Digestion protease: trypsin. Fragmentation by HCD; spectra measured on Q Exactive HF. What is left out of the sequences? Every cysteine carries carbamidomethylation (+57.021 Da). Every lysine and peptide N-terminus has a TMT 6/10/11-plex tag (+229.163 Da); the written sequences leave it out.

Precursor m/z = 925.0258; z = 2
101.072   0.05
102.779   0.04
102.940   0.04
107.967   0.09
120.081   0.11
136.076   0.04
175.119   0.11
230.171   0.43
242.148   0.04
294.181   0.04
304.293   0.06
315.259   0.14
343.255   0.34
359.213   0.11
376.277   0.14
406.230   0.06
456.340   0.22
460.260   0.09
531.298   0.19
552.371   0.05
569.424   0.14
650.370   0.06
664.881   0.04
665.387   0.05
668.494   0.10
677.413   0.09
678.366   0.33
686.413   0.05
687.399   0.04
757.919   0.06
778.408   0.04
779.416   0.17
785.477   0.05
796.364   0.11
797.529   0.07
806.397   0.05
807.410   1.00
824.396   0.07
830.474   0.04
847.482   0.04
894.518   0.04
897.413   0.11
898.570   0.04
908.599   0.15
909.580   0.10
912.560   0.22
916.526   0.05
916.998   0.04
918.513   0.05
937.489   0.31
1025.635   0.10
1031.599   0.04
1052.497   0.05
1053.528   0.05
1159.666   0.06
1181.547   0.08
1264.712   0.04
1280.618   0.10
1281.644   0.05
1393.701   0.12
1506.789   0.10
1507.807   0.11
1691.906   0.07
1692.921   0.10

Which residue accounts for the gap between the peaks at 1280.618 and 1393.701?
The distance between the peaks is 113.083, which fits the residue mass of leucine or isoleucine (L/I), 113.084.

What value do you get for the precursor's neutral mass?
Evaluating 2 × (m/z − 1.00728) gives 1848.037 Da.

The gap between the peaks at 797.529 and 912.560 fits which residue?
The separation is 115.031, consistent with aspartate (D) at residue mass 115.027.

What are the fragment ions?
175.119 = y1 +R; 824.396 = y6; 937.489 = y7 +L; 1052.497 = y8 +D; 1181.547 = y9 +E; 1280.618 = y10 +V; 1393.701 = y11 +L; 1506.789 = y12 +I; 343.255 = b1 +I; 456.340 = b2 +I; 569.424 = b3 +L; 668.494 = b4 +V; 797.529 = b5 +E; 912.560 = b6 +D; 1025.635 = b7 +L; 315.259 = a1; 916.526 = p-17^2; 101.072 = Imm-Q; 120.081 = Imm-F; 136.076 = Imm-Y; 230.171 = tag ion

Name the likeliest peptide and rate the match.
  IILVEDLPNQFYR: 99%